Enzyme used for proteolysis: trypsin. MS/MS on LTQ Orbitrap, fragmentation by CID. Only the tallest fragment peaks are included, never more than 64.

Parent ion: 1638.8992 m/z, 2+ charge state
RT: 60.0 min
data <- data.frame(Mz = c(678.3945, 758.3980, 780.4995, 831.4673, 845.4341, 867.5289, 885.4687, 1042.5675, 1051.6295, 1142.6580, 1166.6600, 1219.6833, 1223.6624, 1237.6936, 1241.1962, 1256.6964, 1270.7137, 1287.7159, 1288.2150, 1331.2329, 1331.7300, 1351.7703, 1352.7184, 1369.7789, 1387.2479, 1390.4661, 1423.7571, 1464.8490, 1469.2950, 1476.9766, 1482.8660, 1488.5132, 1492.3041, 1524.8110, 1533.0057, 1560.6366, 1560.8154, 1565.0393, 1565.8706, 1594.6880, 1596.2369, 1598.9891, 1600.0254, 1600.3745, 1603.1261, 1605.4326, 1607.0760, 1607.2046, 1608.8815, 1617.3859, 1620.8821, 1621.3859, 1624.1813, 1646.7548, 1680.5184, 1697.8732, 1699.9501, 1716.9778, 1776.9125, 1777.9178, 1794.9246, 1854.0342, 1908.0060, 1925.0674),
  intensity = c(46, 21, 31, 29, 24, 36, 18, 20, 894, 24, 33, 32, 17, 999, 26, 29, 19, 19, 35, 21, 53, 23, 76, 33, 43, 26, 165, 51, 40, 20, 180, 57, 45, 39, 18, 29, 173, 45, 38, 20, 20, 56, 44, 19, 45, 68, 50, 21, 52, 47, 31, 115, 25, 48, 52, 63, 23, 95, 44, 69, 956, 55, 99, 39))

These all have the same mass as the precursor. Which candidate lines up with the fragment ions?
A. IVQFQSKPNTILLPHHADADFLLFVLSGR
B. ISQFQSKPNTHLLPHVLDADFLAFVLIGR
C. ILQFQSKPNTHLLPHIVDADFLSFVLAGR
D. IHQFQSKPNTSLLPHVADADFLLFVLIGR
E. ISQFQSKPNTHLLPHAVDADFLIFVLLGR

IVQFQSKPNTILLPHHADADFLLFVLSGR (A).

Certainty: secure, 99%
Explained peaks:
678.3945 → y6
831.4673 → b7
1042.5675 → b9
1051.6295 → y9
1166.6600 → y10
1219.6833 → y11-H2O
1223.6624 → y22++
1237.6936 → y11
1256.6964 → b11
1287.7159 → y23++
1288.2150 → y23++ 13C
1331.2329 → y24++
1331.7300 → y24++ 13C
1351.7703 → b12-H2O
1352.7184 → y12
1369.7789 → b12
1423.7571 → y13
1464.8490 → b13-H2O
1482.8660 → b13
1560.8154 → y14
1697.8732 → y15
1699.9501 → b15-NH3
1716.9778 → b15
1776.9125 → y16-H2O
1777.9178 → y16-H2O 13C
1794.9246 → y16
1854.0342 → b16
1908.0060 → y17
1925.0674 → b17